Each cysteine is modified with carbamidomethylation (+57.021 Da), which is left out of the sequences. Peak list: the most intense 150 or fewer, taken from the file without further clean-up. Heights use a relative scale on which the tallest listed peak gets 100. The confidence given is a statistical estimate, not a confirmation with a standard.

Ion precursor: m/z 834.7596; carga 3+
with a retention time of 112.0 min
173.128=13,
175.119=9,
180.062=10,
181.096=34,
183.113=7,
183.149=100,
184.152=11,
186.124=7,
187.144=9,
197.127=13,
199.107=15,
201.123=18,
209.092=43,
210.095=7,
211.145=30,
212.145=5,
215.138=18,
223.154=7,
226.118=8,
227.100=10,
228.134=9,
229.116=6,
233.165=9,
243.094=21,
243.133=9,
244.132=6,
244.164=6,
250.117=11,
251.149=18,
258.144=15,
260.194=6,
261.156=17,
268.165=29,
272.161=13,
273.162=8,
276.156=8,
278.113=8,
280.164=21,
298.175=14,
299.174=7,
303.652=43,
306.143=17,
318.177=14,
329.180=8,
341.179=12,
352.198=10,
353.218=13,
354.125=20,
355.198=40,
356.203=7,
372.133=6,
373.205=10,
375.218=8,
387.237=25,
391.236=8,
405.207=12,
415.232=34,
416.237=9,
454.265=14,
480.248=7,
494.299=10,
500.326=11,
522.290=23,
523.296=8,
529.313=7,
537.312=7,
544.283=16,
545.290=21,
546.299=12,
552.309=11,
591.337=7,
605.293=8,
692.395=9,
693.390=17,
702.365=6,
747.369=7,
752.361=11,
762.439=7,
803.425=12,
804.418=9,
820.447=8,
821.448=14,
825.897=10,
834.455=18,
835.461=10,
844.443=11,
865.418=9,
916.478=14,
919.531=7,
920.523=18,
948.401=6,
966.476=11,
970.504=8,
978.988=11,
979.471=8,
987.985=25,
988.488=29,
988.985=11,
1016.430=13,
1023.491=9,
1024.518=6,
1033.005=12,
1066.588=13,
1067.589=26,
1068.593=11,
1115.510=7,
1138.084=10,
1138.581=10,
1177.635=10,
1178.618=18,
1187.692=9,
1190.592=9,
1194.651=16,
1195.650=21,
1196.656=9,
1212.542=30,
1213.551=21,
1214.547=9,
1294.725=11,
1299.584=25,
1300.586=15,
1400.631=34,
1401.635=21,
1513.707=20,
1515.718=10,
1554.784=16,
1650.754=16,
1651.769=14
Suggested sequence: PIGFIPLGETSSLSHTLFAESGNK
Match probability: 0.90
Formula: C113H176N28O36; Explained intensity: 26%; Cleavages seen: 12 of 23; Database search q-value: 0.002; Source protein: Acylglycerol kinase, mitochondrial (AGK, Q53H12); Protein positions: 148-171; Species: Homo sapiens; Precursor neutral mass: 2501.257 Da; Specificity: one end was not made by the enzyme; Stretches of unproven order: P1-I2, P6-L13, S14-H15, T16-L17, A19-E20
Ion assignments:
183.149,a2
415.232,b4
211.145,b2
988.488,y19^2+i
268.165,b3
387.237,a4
987.985,y19^2
1178.618,b23^2
261.156,y2
318.177,y3
405.207,y4
184.152,a2+i
966.476,y9
752.361,y7
988.985,y19^2+2i
978.988,y19-H2O^2
1294.725,b13-H2O
1138.581,y22-NH3^2+i
1138.084,y22-NH3^2
352.198,int HTL
416.237,b4+i
1190.592,y11
979.471,y19-NH3^2
605.293,y6
244.132,y2-NH3

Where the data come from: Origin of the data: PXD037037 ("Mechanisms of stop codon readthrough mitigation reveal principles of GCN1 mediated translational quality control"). Organisms in this study: Caenorhabditis elegans and Homo sapiens. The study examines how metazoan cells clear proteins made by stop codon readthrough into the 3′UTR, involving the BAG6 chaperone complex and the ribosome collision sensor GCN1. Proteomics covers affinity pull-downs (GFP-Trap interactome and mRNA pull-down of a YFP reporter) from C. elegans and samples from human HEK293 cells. Digested with trypsin. Fragmentation: HCD; instrument: Q Exactive HF.